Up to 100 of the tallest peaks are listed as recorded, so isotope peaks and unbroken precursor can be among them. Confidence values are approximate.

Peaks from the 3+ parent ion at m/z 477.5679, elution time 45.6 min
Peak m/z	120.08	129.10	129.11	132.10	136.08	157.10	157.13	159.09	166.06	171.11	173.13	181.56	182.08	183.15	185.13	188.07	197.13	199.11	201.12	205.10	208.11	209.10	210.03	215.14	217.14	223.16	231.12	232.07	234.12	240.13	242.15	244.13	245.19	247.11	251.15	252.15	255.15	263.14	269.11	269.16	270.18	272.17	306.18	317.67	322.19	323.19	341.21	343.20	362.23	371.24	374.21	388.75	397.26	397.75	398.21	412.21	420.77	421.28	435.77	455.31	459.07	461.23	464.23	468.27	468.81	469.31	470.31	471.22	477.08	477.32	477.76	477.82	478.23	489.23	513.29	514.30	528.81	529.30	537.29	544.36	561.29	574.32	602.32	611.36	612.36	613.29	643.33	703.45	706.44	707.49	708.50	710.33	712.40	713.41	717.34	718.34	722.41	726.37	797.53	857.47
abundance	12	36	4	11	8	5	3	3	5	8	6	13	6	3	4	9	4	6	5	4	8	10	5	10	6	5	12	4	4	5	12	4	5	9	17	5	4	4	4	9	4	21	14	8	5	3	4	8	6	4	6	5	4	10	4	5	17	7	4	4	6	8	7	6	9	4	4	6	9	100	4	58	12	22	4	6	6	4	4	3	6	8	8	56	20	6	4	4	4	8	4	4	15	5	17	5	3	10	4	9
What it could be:
* RGMGSLDAMDKHL - very likely, 90%
Modifications: none; Elemental formula: C58H99N19O19S2; Mass error: +0.9 ppm; Intensity explained: 14%; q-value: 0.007
Marked peaks: 129.11 = a1 | 132.10 = y1 | 251.15 = y2-H2O | 252.15 = y2-H2O isotope | 269.16 = y2 | 397.26 = y3 | 461.23 = a5 | 471.22 = b5-H2O | 489.23 = b5 | 574.32 = a6 | 602.32 = b6 | 643.33 = y5 | 717.34 = b7 | 718.34 = b7 isotope

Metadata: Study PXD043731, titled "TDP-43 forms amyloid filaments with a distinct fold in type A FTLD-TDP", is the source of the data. The sample was obtained from Homo sapiens. Proteins were cut into peptides with chymotrypsin. Instrument = Orbitrap Eclipse; fragmentation = HCD.